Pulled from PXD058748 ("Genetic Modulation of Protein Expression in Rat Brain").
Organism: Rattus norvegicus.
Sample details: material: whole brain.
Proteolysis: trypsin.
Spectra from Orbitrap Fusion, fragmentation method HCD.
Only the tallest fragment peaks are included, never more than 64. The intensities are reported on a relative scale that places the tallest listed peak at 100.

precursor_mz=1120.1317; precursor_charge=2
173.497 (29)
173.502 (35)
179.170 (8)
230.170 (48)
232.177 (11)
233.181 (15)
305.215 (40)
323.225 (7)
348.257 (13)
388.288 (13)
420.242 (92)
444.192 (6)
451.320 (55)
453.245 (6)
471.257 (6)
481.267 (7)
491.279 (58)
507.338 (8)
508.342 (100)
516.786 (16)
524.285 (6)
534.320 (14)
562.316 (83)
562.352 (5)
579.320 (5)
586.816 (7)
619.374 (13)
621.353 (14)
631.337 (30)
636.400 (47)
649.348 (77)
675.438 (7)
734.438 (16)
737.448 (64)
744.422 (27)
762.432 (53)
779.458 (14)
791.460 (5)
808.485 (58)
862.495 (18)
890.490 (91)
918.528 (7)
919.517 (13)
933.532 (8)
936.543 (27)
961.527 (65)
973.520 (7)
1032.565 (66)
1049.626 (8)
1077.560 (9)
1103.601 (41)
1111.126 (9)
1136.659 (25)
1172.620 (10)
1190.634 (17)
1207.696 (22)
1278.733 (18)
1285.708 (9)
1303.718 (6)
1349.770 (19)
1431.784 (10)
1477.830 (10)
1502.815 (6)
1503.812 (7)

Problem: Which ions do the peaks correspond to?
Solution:
305.22: intact tag
420.24: b1
451.32: y1
491.28: b2
508.34: y2
534.32: a3
562.32: b3
619.37: y3-NH3
621.35: a4
631.34: b4-H2O
636.40: y3
649.35: b4
734.44: a5
737.45: y4
744.42: b5-H2O
762.43: b5
791.46: y5-NH3
808.49: y5
862.50: a6
890.49: b6
918.53: y6-H2O
919.52: y6-NH3
933.53: a7
936.54: y6
961.53: b7
1032.57: b8
1049.63: y7
1103.60: b9
1111.13: p-H2O²⁺
1136.66: y8
1172.62: b10-H2O
1190.63: b10
1207.70: y9
1278.73: y10
1285.71: b11-H2O
1303.72: b11
1349.77: y11
1431.78: b12
1477.83: y12
1502.82: b13
1503.81: b13+i

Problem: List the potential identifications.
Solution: [TMTpro]-DAASLQAAASLQATQGK[TMTpro]
Conf.: near certain
Runners-up: none

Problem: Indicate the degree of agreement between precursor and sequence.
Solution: Calc. m/z 1120.1305, error +1.0 ppm.

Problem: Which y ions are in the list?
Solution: y1, y2, y3, y4, y5, y6, y7, y8, y9, y10, y11 and y12.

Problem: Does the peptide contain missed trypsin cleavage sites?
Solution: No missed sites.

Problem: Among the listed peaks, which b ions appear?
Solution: b1, b2, b3, b4, b5, b6, b7, b8, b9, b10, b11, b12 and b13.